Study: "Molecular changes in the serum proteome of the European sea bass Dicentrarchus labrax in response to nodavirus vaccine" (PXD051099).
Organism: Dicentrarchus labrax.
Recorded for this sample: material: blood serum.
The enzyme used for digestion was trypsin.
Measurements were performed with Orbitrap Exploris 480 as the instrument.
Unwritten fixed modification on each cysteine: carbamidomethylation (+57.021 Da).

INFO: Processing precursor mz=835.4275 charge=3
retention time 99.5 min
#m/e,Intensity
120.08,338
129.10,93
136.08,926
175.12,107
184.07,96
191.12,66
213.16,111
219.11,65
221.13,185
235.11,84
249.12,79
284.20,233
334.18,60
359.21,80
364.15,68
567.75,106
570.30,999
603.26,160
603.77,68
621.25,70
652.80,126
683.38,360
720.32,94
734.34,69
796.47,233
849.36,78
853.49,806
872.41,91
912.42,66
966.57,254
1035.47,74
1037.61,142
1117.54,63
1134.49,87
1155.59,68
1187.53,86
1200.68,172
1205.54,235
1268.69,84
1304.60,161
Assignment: TFDEGAVEVDAAVYALGLLPNPSR
Confidence: 99%
Next best: none close
Modified residues: none
Molecular formula: C112H174N28O37
Calculated mass: 2503.2595 Da
Error: +0.5 ppm
Share of listed intensity explained: 81%
Bonds covered: 16 of 23
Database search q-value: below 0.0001
Protein's organism: Dicentrarchus labrax
Measured neutral mass: 2503.261 Da
Residues whose order the peaks leave open: T1-F2, E4-A6, V9-A11, P20-N21, P22-S23
Peak labels: 120.08 (imm(F)), 136.08 (imm(Y)), 175.12 (y1), 221.13 (a2), 235.11 (internal-YA), 249.12 (b2), 284.20 (internal-LGL), 334.18 (internal-AVY), 359.21 (y3), 364.15 (b3), 570.30 (y5), 621.25 (b6), 683.38 (y6), 720.32 (b7), 796.47 (y7), 849.36 (b8), 853.49 (y8), 966.57 (y9), 1037.61 (y10), 1134.49 (b11), 1187.53 (b12-H2O), 1200.68 (y11), 1205.54 (b12), 1304.60 (b13)